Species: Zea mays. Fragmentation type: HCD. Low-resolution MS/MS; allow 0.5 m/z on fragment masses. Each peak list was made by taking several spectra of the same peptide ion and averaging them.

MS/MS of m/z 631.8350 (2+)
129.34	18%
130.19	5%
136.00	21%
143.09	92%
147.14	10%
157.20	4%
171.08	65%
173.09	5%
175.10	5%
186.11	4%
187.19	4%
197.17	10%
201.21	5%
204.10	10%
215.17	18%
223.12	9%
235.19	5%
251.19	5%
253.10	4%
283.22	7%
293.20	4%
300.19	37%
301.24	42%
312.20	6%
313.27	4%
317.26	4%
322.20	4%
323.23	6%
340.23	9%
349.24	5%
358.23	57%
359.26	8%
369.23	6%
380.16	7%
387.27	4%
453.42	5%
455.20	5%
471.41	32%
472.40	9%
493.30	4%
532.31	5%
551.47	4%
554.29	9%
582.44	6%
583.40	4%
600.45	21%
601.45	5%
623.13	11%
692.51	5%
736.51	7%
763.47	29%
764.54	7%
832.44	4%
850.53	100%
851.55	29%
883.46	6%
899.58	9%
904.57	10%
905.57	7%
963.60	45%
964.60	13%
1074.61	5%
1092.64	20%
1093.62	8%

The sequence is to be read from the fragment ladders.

Taking the precursor at m/z 631.8350 with its charge of 2+, we get a neutral mass of 1261.655 Da.

Take water plus a proton (19.018) as the start and read the y series from the C-terminus:
y1 147.14: +128.12 = K/Q
y2 204.10: +56.96 = G
y3 301.24: +97.14 = P
y4 358.23: +56.99 = G
y5 471.41: +113.18 = L/I
y6 600.45: +129.04 = E
y7 763.47: +163.02 = Y
y8 850.53: +87.06 = S
y9 963.60: +113.07 = L/I
y10 1092.64: +129.04 = E
The whole peptide (MH+) lies 170.02 above the last y ion, matching a gap that may be A + V, or G + L/I (this step gives no order)

Series: b; read from: N-terminus; start: a proton (1.007):
b2 171.08: +170.07 = a gap that may be A + V, or G + L/I (this step gives no order)
b3 300.19: +129.11 = E

The steps fix {170.07}ELSYELGPG(K/Q), where a mass stands for residues that they leave open. Leu and Ile weigh the same, so both are written L.

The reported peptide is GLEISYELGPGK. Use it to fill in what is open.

GL weighs 170.106, for the gap of 170.07.
Calculated mass 1261.655 Da; observed 1261.655 Da.

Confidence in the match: 0.99
Peak labels: 850.53 [y8], 143.09 [a2], 171.08 [b2], 358.23 [y4], 963.60 [y9], 301.24 [y3], 300.19 [b3], 471.41 [y5], 763.47 [y7], 851.55 [y8 13C], 600.45 [y6], 136.00 [imm(Y)], 1092.64 [y10], 964.60 [y9 13C], 623.13 [parent-H2O++], 204.10 [y2], 147.14 [y1], 472.40 [y5 13C], 340.23 [y4-H2O], 1093.62 [y10 13C], 359.26 [y4 13C], 582.44 [y6-H2O], 453.42 [y5-H2O], 1074.61 [y10-H2O], 601.45 [y6 13C], 832.44 [y8-H2O], 186.11 [y2-H2O]